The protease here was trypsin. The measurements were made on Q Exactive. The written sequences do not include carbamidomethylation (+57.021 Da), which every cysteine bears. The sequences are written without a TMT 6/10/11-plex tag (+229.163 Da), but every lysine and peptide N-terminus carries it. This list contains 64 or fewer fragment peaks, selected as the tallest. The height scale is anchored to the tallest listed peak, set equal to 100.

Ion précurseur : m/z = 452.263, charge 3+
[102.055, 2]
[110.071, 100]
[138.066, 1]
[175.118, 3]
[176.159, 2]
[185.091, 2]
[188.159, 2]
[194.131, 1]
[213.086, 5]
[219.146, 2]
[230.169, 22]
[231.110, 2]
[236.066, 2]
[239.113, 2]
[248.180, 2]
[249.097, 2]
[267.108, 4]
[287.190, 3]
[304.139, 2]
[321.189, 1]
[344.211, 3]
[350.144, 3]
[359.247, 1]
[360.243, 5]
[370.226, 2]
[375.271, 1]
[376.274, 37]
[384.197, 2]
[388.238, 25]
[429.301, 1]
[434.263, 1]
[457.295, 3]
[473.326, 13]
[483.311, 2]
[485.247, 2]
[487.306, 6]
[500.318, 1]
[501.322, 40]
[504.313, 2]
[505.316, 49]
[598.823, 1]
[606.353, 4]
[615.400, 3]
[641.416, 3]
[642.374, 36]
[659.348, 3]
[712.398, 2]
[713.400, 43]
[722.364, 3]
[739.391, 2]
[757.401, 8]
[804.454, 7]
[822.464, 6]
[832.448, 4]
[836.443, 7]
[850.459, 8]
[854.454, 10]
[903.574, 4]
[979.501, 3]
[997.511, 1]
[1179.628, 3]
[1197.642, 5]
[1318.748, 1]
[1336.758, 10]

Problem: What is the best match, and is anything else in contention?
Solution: GTLPDHEK
ID confidence: 99%

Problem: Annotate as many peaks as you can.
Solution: E immonium at 102.055; H immonium at 110.071; internal-PD-CO at 185.091; internal-PD at 213.086; cleaved tag at 230.169; internal-HE-CO at 239.113; internal-HE-H2O at 249.097; internal-HE at 267.108; b_1 at 287.190; internal-PDH at 350.144; y_1-NH3 at 359.247; a_2 at 360.243; b_2-H2O at 370.226; y_1 at 376.274; b_2 at 388.238; a_3 at 473.326; b_3-H2O at 483.311; y_2-H2O at 487.306; b_3 at 501.322; y_2 at 505.316; y_3 at 642.374; b_5 at 713.400; y_4-H2O at 739.391; y_4 at 757.401; a_6 at 822.464; b_6-H2O at 832.448; y_5-H2O at 836.443; b_6 at 850.459; y_5 at 854.454; b_7 at 979.501

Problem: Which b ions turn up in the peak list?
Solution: b1, b2, b3, b5, b6 and b7.